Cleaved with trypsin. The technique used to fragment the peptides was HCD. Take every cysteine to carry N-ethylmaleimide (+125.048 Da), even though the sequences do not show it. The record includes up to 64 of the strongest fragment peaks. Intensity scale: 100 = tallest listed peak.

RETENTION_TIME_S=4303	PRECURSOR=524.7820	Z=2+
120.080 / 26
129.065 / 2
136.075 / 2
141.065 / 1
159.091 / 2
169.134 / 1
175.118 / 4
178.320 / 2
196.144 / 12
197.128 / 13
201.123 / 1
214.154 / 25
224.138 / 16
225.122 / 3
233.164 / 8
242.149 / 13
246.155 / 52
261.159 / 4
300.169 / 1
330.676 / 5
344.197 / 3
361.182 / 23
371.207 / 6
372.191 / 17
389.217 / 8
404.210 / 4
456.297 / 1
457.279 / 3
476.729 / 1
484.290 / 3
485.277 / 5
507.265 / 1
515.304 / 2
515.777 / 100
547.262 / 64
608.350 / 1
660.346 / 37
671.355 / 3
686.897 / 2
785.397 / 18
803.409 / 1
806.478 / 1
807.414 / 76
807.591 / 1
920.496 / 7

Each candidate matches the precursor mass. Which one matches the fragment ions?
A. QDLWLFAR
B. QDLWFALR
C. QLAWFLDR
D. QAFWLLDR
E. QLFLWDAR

The answer is QLFLWDAR, option E. The b and y ion matches total 4 for A, 2 for B, 5 for C, 2 for D and 12 for E.

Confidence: 99%
Assignments:
175.12: y1
246.16: y2
361.18: y3
547.26: y4
660.35: y5
330.68: y5(2+)
807.41: y6
404.21: y6(2+)
920.50: y7
242.15: b2
389.22: b3
803.41: b6
224.14: b2-H2O
225.12: b2-NH3
371.21: b3-H2O
372.19: b3-NH3
484.29: b4-H2O
485.28: b4-NH3
671.36: b5-NH3
785.40: b6-H2O
214.15: a2
515.78: precursor-H2O(2+)
233.16: internal-LF-CO
261.16: internal-LF
300.17: internal-LW
120.08: Imm-F
159.09: Imm-W